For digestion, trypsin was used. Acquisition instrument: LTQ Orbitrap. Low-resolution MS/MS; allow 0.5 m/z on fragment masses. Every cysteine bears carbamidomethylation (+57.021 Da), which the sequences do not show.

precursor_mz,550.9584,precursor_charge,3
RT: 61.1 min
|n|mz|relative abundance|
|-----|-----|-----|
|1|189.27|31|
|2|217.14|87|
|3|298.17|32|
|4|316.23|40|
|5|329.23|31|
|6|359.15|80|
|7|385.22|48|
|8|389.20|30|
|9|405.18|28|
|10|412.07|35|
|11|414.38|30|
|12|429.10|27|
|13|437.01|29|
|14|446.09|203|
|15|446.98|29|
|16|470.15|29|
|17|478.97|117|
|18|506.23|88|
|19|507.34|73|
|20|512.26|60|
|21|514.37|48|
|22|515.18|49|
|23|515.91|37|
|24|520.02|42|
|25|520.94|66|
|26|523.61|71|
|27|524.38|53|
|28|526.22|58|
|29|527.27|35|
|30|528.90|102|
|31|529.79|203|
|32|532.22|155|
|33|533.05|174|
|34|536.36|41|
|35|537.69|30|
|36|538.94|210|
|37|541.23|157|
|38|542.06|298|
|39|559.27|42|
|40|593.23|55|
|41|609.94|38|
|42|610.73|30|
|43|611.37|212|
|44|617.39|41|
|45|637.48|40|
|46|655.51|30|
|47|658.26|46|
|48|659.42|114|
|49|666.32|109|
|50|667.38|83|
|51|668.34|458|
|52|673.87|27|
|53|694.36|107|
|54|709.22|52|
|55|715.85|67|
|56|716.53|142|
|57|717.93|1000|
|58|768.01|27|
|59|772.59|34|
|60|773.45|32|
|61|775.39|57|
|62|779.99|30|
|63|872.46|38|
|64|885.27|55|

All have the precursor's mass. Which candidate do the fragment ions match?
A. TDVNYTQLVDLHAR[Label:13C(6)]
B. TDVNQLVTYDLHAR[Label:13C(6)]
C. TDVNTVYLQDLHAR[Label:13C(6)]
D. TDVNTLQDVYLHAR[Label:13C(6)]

Answer: A
Compare the matched b and y ions: 14 for A, 9 for B, 8 for C and 8 for D.

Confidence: 99%
Peak annotations:
y3 +HAR[Label:13C(6)]: 389.20
y5 +DL: 617.39
y6 +V: 716.53
y6++: 359.15
y9++ +TQL: 529.79
y10++ +Y: 611.37
y11++ +N: 668.34
y11+++: 446.09
y12++ +V: 717.93
b2 +TD: 217.14
b3 +V: 316.23
b5 +NY: 593.23
b6 +T: 694.36
y11-H2O++: 659.42
b3-H2O: 298.17
a6: 666.32